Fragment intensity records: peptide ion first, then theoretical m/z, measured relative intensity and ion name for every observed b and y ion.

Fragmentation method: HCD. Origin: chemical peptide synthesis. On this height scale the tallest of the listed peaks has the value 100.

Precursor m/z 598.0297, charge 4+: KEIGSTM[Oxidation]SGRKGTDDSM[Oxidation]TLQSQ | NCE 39
147.076 = 91.5 "y(1)"
234.108 = 100.0 "y(2)"
258.145 = 11.3 "b(2)"
362.167 = 4.1 "y(3)"
371.229 = 13.3 "b(3)"
428.250 = 3.7 "b(4)"
488.909 = 3.2 "b(14)+++"
515.282 = 2.1 "b(5)"
527.251 = 3.3 "b(15)+++"
532.264 = 1.8 "b(10)++"
556.262 = 4.6 "b(16)+++"
605.273 = 4.8 "b(17)+++"
616.330 = 5.5 "b(6)"
719.337 = 2.8 "b(20)+++"
732.859 = 10.7 "b(14)++"
748.347 = 2.7 "b(21)+++"
763.365 = 2.2 "b(7)"
770.357 = 3.1 "y(14)++"
790.373 = 7.4 "b(15)++"
833.889 = 8.5 "b(16)++"
907.406 = 7.5 "b(17)++"
907.419 = 7.5 "b(9)"
957.930 = 3.6 "b(18)++"

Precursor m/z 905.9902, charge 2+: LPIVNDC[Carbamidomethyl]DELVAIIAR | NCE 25
175.119 = 6.7 "y(1)"
211.144 = 40.5 "b(2)"
246.156 = 15.7 "y(2)"
324.228 = 45.3 "b(3)"
359.240 = 38.6 "y(3)"
423.297 = 38.4 "b(4)"
472.324 = 13.8 "y(4)"
537.340 = 16.1 "b(5)"
543.361 = 35.8 "y(5)"
642.430 = 15.7 "y(6)"
652.366 = 19.5 "b(6)"
694.846 = 2.9 "y(12)++"
744.380 = 10.1 "y(13)++"
755.514 = 10.9 "y(7)"
800.922 = 8.0 "y(14)++"
812.397 = 3.7 "b(7)"
849.448 = 100.0 "y(15)++"
884.556 = 13.8 "y(8)"
927.424 = 8.5 "b(8)"
999.583 = 14.0 "y(9)"
1056.467 = 5.4 "b(9)"
1159.614 = 24.6 "y(10)"
1169.551 = 4.8 "b(10)"
1268.619 = 9.0 "b(11)"
1274.641 = 26.8 "y(11)"
1339.656 = 6.8 "b(12)"
1388.684 = 73.1 "y(12)"
1452.740 = 8.6 "b(13)"
1487.752 = 47.9 "y(13)"
1565.824 = 3.6 "b(14)"
1600.836 = 13.5 "y(14)"
1636.861 = 1.2 "b(15)"

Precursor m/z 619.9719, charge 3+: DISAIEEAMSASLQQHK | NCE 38
147.113 = 42.5 "y(1)"
229.118 = 74.7 "b(2)"
284.172 = 45.6 "y(2)"
316.150 = 9.9 "b(3)"
412.230 = 22.2 "y(3)"
449.741 = 29.7 "y(8)++"
540.289 = 29.0 "y(4)"
653.373 = 27.0 "y(5)"
740.405 = 57.2 "y(6)"
811.442 = 52.7 "y(7)"
898.474 = 100.0 "y(8)"
1029.515 = 67.8 "y(9)"
1100.552 = 29.8 "y(10)"
1229.594 = 27.3 "y(11)"
1358.637 = 21.6 "y(12)"

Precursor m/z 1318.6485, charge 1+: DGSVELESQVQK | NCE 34
147.113 = 8.9 "y(1)"
260.088 = 30.8 "b(3)"
275.171 = 31.7 "y(2)"
359.156 = 21.9 "b(4)"
374.240 = 39.4 "y(3)"
488.199 = 74.2 "b(5)"
502.298 = 28.8 "y(4)"
589.330 = 100.0 "y(5)"
601.283 = 34.8 "b(6)"
718.373 = 26.3 "y(6)"
730.325 = 35.7 "b(7)"
817.357 = 22.2 "b(8)"
831.457 = 18.1 "y(7)"
945.416 = 11.1 "b(9)"
1044.484 = 12.3 "b(10)"

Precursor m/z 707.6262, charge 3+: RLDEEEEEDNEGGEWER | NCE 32
175.119 = 41.1 "y(1)"
270.192 = 5.9 "b(2)"
304.162 = 21.4 "y(2)"
385.219 = 18.0 "b(3)"
490.241 = 33.6 "y(3)"
514.262 = 21.0 "b(4)"
619.283 = 14.5 "y(4)"
643.305 = 39.3 "b(5)"
676.305 = 35.1 "y(5)"
694.776 = 11.9 "b(11)++"
733.326 = 100.0 "y(6)"
772.347 = 55.7 "b(6)"
862.369 = 20.9 "y(7)"
901.390 = 44.4 "b(7)"
1030.432 = 25.0 "b(8)"
1091.439 = 9.4 "y(9)"
1145.459 = 31.6 "b(9)"
1259.502 = 11.9 "b(10)"

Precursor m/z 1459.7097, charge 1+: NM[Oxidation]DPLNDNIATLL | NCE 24
377.113 = 4.1 "b(3)"
587.249 = 8.4 "b(5)"
701.292 = 18.9 "b(6)"
816.319 = 27.1 "b(7)"
873.468 = 8.0 "y(8)"
930.362 = 18.9 "b(8)"
1043.446 = 98.0 "b(9)"
1083.604 = 38.4 "y(10)"
1114.483 = 57.5 "b(10)"
1215.531 = 47.1 "b(11)"
1328.615 = 100.0 "b(12)"
1345.667 = 4.4 "y(12)"

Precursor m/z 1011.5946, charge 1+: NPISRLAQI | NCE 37
212.103 = 27.0 "b(2)"
260.160 = 7.9 "y(2)"
325.187 = 100.0 "b(3)"
412.219 = 15.2 "b(4)"
568.320 = 53.1 "b(5)"
600.383 = 11.2 "y(5)"
687.415 = 17.0 "y(6)"
752.441 = 17.3 "b(7)"
880.500 = 34.4 "b(8)"
897.552 = 13.4 "y(8)"

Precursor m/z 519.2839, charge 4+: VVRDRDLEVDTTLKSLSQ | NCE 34
147.076 = 40.1 "y(1)"
199.144 = 1.0 "b(2)"
234.108 = 15.5 "y(2)"
313.690 = 1.0 "b(5)++"
328.514 = 0.8 "b(8)+++"
338.205 = 0.7 "y(6)++"
347.193 = 1.0 "y(3)"
355.245 = 1.3 "b(3)"
371.204 = 19.1 "b(6)++"
388.729 = 0.3 "y(7)++"
427.746 = 3.3 "b(7)++"
433.561 = 1.1 "b(11)+++"
434.225 = 1.9 "y(4)"
470.272 = 6.6 "b(4)"
492.267 = 31.1 "b(8)++"
541.801 = 16.1 "b(9)++"
546.301 = 1.2 "y(10)++"
547.637 = 0.5 "b(14)+++"
562.320 = 16.6 "y(5)"
576.648 = 14.4 "b(15)+++"
599.315 = 100.0 "b(10)++"
614.342 = 8.9 "b(16)+++"
626.373 = 0.9 "b(5)"
643.353 = 4.8 "b(17)+++"
649.839 = 20.3 "b(11)++"
675.404 = 11.8 "y(6)"
700.362 = 29.0 "b(12)++"
741.400 = 3.3 "b(6)"
756.904 = 34.4 "b(13)++"
776.451 = 3.3 "y(7)"
802.928 = 0.7 "y(14)++"
820.952 = 9.4 "b(14)++"
864.468 = 4.9 "b(15)++"
877.499 = 0.7 "y(8)"

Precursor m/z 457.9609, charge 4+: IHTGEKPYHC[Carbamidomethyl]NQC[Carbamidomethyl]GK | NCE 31
147.113 = 18.9 "y(1)"
204.134 = 24.2 "y(2)"
251.150 = 56.1 "b(2)"
364.165 = 32.6 "y(3)"
383.652 = 20.5 "y(6)++"
388.496 = 21.9 "y(9)+++"
431.194 = 9.3 "y(10)+++"
452.182 = 21.2 "y(7)++"
493.215 = 10.3 "y(12)+++"
526.898 = 46.5 "y(13)+++"
532.270 = 12.9 "b(9)++"
538.262 = 22.6 "b(5)"
572.584 = 90.9 "y(14)+++"
582.240 = 100.0 "y(9)++"
606.266 = 10.2 "y(5)"
646.287 = 18.5 "y(10)++"
739.319 = 16.8 "y(12)++"
766.297 = 23.9 "y(6)"
789.843 = 14.7 "y(13)++"
903.356 = 10.8 "y(7)"

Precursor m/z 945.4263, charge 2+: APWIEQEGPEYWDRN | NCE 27
169.097 = 22.7 "b(2)"
289.162 = 21.4 "y(2)"
355.176 = 75.8 "b(3)"
404.189 = 9.1 "y(3)"
468.261 = 31.4 "b(4)"
590.268 = 21.4 "y(4)"
597.303 = 30.7 "b(5)"
725.362 = 16.1 "b(6)"
753.331 = 23.1 "y(5)"
854.404 = 29.3 "b(7)"
861.381 = 20.3 "y(13)++"
879.400 = 13.4 "b(14)++"
909.908 = 59.8 "y(14)++"
979.427 = 30.3 "y(7)"
1036.448 = 100.0 "y(8)"
1165.491 = 40.8 "y(9)"
1293.549 = 47.3 "y(10)"
1422.592 = 70.8 "y(11)"
1535.676 = 29.6 "y(12)"
1721.755 = 17.2 "y(13)"

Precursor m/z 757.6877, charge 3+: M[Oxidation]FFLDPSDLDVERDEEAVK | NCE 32
147.113 = 17.1 "y(1)"
246.181 = 8.6 "y(2)"
295.111 = 29.8 "b(2)"
317.218 = 7.1 "y(3)"
442.180 = 37.8 "b(3)"
446.261 = 3.6 "y(4)"
537.775 = 4.5 "y(9)++"
575.304 = 4.4 "y(5)"
595.288 = 1.8 "y(10)++"
651.830 = 10.4 "y(11)++"
670.291 = 3.3 "b(5)"
690.330 = 1.4 "y(6)"
709.344 = 3.4 "y(12)++"
752.860 = 4.5 "y(13)++"
791.366 = 1.6 "b(13)++"
801.386 = 100.0 "y(14)++"
846.432 = 2.1 "y(7)"
858.900 = 25.6 "y(15)++"
915.442 = 18.8 "y(16)++"
988.976 = 16.4 "y(17)++"
1062.510 = 6.0 "y(18)++"
1074.543 = 5.3 "y(9)"
1189.570 = 4.1 "y(10)"
1302.654 = 2.9 "y(11)"
1417.681 = 1.9 "y(12)"
1504.713 = 1.7 "y(13)"
1601.765 = 3.1 "y(14)"

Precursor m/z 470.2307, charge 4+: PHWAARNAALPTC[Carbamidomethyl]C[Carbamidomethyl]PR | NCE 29
175.119 = 11.6 "y(1)"
235.119 = 57.2 "b(2)"
272.172 = 28.9 "y(2)"
296.620 = 2.2 "y(4)++"
302.156 = 3.3 "b(8)+++"
363.530 = 1.7 "b(10)+++"
395.670 = 24.4 "y(6)++"
417.212 = 6.6 "b(7)++"
432.202 = 30.6 "y(3)"
452.730 = 38.7 "b(8)++"
488.249 = 100.0 "b(9)++"
544.791 = 48.9 "b(10)++"
592.233 = 62.0 "y(4)"
790.333 = 17.1 "y(6)"
975.491 = 17.5 "b(9)"
1088.575 = 3.0 "b(10)"

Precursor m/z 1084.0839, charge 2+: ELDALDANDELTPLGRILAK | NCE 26
147.113 = 10.5 "y(1)"
218.150 = 15.1 "y(2)"
331.234 = 12.5 "y(3)"
429.198 = 34.9 "b(4)"
657.309 = 14.9 "b(6)"
657.441 = 14.2 "y(6)"
755.933 = 57.8 "y(14)++"
813.446 = 12.9 "y(15)++"
842.389 = 10.4 "b(8)"
867.577 = 100.0 "y(8)"
869.989 = 12.5 "y(16)++"
905.507 = 84.9 "y(17)++"
957.416 = 31.1 "b(9)"
963.021 = 30.3 "y(18)++"
968.625 = 38.9 "y(9)"
975.513 = 14.8 "b(18)++"
1019.563 = 29.4 "y(19)++"
1210.752 = 26.7 "y(11)"
1300.590 = 11.9 "b(12)"
1325.779 = 9.4 "y(12)"
1439.822 = 12.5 "y(13)"
1510.859 = 29.2 "y(14)"

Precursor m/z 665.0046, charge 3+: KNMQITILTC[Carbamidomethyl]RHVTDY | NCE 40
182.081 = 100.0 "y(1)"
243.145 = 11.1 "b(2)"
297.108 = 17.9 "y(2)"
502.244 = 16.2 "b(4)"
615.328 = 9.6 "b(5)"
680.365 = 5.7 "b(11)++"
716.376 = 15.7 "b(6)"
790.384 = 10.9 "y(6)"
950.415 = 12.2 "y(7)"
1051.463 = 28.4 "y(8)"
1164.547 = 20.1 "y(9)"
1277.631 = 11.1 "y(10)"